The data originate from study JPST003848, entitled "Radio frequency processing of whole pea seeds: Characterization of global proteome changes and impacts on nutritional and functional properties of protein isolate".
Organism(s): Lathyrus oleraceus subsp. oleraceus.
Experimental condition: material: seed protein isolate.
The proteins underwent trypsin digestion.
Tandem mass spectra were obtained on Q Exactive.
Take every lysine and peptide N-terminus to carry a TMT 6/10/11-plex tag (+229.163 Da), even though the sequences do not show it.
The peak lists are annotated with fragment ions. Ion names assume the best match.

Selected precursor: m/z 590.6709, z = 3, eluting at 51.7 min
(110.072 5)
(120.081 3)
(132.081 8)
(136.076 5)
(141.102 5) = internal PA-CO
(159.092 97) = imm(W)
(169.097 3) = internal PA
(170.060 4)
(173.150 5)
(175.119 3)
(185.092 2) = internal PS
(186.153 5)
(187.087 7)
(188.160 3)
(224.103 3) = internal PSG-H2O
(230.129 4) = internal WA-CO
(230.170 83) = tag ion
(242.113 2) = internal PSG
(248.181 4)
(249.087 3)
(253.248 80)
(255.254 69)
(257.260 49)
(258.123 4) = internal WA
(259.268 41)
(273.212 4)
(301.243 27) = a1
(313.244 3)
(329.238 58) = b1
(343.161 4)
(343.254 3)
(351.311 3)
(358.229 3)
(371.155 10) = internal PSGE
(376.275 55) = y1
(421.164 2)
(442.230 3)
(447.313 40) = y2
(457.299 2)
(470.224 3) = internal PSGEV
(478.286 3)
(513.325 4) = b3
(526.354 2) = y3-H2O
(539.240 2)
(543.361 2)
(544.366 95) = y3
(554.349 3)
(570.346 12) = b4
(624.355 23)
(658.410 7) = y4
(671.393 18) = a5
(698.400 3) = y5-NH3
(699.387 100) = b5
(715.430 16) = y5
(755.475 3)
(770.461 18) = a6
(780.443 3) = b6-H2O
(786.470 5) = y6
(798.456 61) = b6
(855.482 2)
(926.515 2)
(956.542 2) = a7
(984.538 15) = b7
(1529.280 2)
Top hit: VPSGEVWAGNPAK, probability 99%
Chemical formula: C75[13C]8H130N18[15N]2O22
Theoretical neutral mass: 1768.9878 Da
Precursor mass error: +1.8 ppm
Matched intensity: 68%
Backbone bonds with an ion: 11 of 12
From protein: Gamma carbonic anhydrase 2 (KIW84_050530, A0A9D4WJY9)
Order not fixed by the main ion series: P2-S3